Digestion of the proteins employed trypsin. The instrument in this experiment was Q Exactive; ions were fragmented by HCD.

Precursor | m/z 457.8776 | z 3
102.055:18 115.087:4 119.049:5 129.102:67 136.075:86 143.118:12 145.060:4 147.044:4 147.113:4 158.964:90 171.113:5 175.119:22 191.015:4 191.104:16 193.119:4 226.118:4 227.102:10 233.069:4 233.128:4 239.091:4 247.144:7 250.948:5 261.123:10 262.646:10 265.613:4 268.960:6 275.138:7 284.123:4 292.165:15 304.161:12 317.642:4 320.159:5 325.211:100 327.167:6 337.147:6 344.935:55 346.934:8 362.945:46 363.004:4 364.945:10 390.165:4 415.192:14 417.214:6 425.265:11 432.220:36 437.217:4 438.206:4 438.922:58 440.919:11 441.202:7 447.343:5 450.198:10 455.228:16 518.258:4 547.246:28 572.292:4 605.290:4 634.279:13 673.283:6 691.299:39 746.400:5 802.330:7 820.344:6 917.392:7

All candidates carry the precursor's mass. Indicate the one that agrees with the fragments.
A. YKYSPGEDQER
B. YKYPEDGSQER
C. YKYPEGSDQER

C fits best. Matches (b and y ions) = 8 for A, 8 for B and 11 for C.

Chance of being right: 99%
Peak identities: 102.06 imm(E), 136.08 imm(Y), 175.12 y1, 265.61 y4-NH3 2+, 275.14 b2-NH3, 284.12 internal PEG, 292.17 b2, 304.16 y2, 317.64 y5 2+, 337.15 y6-H2O 2+, 390.17 internal YPE, 415.19 y3-NH3, 432.22 y3, 437.22 b3-H2O, 438.21 b3-NH3, 450.20 y8-H2O 2+, 455.23 b3, 518.26 internal KYPE, 547.25 y4, 634.28 y5, 673.28 y6-H2O, 691.30 y6, 802.33 y7-H2O, 820.34 y7, 917.39 y8